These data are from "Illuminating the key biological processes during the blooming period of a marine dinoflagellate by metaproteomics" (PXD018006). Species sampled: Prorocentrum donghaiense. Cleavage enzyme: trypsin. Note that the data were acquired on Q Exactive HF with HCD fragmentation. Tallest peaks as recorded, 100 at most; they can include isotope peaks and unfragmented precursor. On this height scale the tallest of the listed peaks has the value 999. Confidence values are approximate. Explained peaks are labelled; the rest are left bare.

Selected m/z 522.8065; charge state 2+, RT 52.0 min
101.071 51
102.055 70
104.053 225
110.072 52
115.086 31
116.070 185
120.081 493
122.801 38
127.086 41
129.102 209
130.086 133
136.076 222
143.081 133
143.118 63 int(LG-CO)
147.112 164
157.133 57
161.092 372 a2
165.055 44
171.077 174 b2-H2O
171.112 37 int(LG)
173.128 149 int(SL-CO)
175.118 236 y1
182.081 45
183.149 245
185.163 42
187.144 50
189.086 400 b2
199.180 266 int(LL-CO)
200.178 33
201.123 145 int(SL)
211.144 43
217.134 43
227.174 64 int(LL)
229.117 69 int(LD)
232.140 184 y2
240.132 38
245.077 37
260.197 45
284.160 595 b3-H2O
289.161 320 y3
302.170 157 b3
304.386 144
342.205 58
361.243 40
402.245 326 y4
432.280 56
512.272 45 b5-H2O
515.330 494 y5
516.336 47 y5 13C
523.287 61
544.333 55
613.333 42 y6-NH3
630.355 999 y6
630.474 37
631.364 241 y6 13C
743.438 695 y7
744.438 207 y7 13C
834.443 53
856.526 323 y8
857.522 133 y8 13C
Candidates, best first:
1. TSLLDLLGGR 99%
Chemical formula: C45H81N13O15
Precursor mass error: +0.9 ppm
Matched intensity: 67%
Observed mass: 1043.598 Da
Residues whose order the peaks leave open: T1-S2